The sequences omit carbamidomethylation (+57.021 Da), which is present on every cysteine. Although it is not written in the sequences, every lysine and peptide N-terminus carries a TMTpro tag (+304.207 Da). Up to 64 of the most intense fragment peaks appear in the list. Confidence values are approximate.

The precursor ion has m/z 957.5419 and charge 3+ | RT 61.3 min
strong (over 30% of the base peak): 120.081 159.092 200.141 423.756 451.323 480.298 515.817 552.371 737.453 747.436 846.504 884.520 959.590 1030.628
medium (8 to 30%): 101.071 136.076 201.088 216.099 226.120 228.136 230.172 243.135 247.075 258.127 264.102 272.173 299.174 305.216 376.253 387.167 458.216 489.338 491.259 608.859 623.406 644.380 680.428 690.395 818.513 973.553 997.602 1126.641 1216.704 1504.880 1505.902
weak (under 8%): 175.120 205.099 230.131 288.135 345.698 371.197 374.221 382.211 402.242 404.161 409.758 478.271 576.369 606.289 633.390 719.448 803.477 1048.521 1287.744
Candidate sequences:
  ALSGNVIAWAESQIEIFGGATK (prob. 99%)
Mass error: +7.1 ppm
Intensity explained: 66%
Backbone bonds with an ion: 18 of 21
Observed mass: 2869.604 Da
Interpreted peaks: 101.071 is imm Q | 120.081 is imm F | 159.092 is imm W | 201.088 is int. AE | 205.099 is int. FG | 216.099 is int. SQ | 230.131 is int. AW-CO | 243.135 is int. IE | 258.127 is int. AW | 305.216 is tag ion | 376.253 is b1 | 387.167 is int. WAE | 451.323 is y1 | 489.338 is b2 | 552.371 is y2 | 576.369 is b3 | 623.406 is y3 | 633.390 is b4 | 680.428 is y4 | 737.453 is y5 | 747.436 is b5 | 818.513 is a6 | 846.504 is b6 | 884.520 is y6 | 959.590 is b7 | 997.602 is y7 | 1030.628 is b8 | 1126.641 is y8 | 1216.704 is b9 | 1287.744 is b10

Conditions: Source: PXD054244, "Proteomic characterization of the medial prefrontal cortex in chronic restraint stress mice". Origin (species): Mus musculus. The sample: material: medial prefrontal cortex. The proteins had been digested by trypsin. Measured on Orbitrap Fusion Lumos.